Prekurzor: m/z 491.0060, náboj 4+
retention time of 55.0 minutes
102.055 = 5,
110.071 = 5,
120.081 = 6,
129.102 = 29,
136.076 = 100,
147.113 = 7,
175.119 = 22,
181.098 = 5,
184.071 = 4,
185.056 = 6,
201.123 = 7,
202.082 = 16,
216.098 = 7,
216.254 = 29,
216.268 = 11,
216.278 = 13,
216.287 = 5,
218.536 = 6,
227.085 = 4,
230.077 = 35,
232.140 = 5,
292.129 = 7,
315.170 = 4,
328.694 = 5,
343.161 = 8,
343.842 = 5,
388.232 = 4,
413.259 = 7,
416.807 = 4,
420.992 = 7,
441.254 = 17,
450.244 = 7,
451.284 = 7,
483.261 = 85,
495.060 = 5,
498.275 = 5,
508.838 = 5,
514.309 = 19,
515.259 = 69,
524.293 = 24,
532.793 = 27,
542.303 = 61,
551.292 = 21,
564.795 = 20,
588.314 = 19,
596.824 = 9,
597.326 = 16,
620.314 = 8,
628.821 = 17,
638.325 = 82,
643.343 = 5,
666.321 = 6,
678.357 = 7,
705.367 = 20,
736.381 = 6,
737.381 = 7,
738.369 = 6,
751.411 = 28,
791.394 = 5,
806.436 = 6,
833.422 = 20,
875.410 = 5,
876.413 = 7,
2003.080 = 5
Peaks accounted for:
mz,ion
175.119,y_1
328.694,y_5²⁺
515.259,y_8²⁺
343.842,y_8³⁺
564.795,y_9²⁺
628.821,y_10²⁺
441.254,b_5
542.303,b_6
705.367,b_7
833.422,b_8
483.261,y_8-CH4SO²⁺
532.793,y_9-CH4SO²⁺
596.824,y_10-CH4SO²⁺
620.314,y_10-NH3²⁺
120.081,b_2-NH3²⁺
524.293,b_6-H2O
413.259,a_5
514.309,a_6
102.055,imm(E)
136.076,imm(Y)
Sequence: RVGGATYQVPM(ox)EVRPER
Conf.: good, 90%
Formula: C83H137N27O26S; Monoisotopic mass: 1959.9949 Da; Precursor mass error: +0.0 ppm; Explained intensity: 53%; Protein: Small ribosomal subunit protein uS7 (rpsG, B9L7J9); Residues: 78-94

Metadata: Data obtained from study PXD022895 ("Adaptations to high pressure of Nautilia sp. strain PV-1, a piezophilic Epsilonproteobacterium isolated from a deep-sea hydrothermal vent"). Sample: Nautilia sp. PV-1. Sample conditions: strain: PV-1; material: cells; genome: NZ_CP026530. For digestion, trypsin was used. Acquired on Q Exactive HF.